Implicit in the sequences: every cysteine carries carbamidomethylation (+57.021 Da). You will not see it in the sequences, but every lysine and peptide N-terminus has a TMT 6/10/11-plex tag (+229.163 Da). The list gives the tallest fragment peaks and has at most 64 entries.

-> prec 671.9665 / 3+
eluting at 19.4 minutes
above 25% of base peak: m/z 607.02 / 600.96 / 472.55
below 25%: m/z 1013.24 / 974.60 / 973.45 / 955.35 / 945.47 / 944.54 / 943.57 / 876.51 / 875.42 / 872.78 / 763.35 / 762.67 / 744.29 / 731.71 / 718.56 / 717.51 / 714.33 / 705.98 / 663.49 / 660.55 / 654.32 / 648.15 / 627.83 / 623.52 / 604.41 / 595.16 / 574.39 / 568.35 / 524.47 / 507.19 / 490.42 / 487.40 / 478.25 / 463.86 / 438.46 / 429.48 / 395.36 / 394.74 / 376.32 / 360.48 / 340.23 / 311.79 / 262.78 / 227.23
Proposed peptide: S(ph)RS(ph)PSS(ph)PELNNK
Conf.: 0.65
Close rivals: SRS(ph)PS(ph)S(ph)PELNNK 0.20
From protein: Serine/arginine repetitive matrix protein 2 (SRRM2, Q9UQ35) | Residues: 1497-1508 | Organism: Homo sapiens
Ions assigned, assuming the first:
ion	m/z
y6++	472.55
y9++	648.15
y3+	604.41
y6+	943.57
b6-H3PO4+	973.45
y2+	490.42
y4+	717.51
b6-H3PO4++	487.40
b9++	705.98
y1+	376.32
b6-H3PO4+ isotope	974.60
y4+ isotope	718.56
b3-H3PO4++	311.79

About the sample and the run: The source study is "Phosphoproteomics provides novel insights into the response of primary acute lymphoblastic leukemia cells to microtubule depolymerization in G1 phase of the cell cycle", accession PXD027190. The sample originates from Homo sapiens. Conditions of this sample: strain: ALL-5 primary acute lymphoblastic leukemia cells; material: cells (G1 phase, elutriated); health: acute lymphoblastic leukemia; medium: Iscove's Modified Dulbecco's Medium with supplements; extract: phosphopeptide enriched (TiO2 and Fe-NTA). Digestion enzyme: trypsin. Mass spectrometer used: Orbitrap Fusion Lumos. Fragment masses are of low resolution, good to about 0.5 m/z.